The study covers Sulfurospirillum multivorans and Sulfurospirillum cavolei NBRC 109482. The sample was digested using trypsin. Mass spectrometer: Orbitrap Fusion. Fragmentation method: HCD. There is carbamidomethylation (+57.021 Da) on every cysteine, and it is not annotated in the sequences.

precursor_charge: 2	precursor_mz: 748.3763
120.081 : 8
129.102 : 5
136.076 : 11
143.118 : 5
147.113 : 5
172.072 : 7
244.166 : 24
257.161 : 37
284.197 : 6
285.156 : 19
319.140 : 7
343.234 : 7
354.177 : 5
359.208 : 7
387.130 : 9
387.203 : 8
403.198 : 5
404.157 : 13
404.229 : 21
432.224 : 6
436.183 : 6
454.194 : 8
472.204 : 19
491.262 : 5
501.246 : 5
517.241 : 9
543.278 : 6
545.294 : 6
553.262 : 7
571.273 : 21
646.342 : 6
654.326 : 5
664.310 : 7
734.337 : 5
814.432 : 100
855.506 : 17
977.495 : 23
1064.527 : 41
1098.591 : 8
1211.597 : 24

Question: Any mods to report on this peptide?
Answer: None.

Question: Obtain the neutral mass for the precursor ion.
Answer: Computed: 1494.738 Da. Method: (m/z − 1.00728) × 2.

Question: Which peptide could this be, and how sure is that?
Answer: GGGLFSYPATSDVPK
ID confidence: 99%

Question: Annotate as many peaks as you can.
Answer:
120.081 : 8 Imm-F
129.102 : 5 y1-H2O
136.076 : 11 Imm-Y
143.118 : 5 ?
147.113 : 5 y1
172.072 : 7 b3
244.166 : 24 y2
257.161 : 37 a4
284.197 : 6 ?
285.156 : 19 b4
319.140 : 7 ?
343.234 : 7 y3
354.177 : 5 ?
359.208 : 7 ?
387.130 : 9 ?
387.203 : 8 ?
403.198 : 5 ?
404.157 : 13 ?
404.229 : 21 a5
432.224 : 6 b5
436.183 : 6 ?
454.194 : 8 ?
472.204 : 19 int PATSD
491.262 : 5 ?
501.246 : 5 b6-H2O
517.241 : 9 ?
543.278 : 6 ?
545.294 : 6 y5
553.262 : 7 ?
571.273 : 21 int PATSDV
646.342 : 6 y6
654.326 : 5 y12-NH3^2
664.310 : 7 b7-H2O
734.337 : 5 ?
814.432 : 100 y8
855.506 : 17 ?
977.495 : 23 y9
1064.527 : 41 y10
1098.591 : 8 ?
1211.597 : 24 y11

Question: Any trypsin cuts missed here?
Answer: None were missed.

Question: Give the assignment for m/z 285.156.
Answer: m/z 285.156 is assigned as b4, that is, the first 4 residues (GGGL), charge 1+.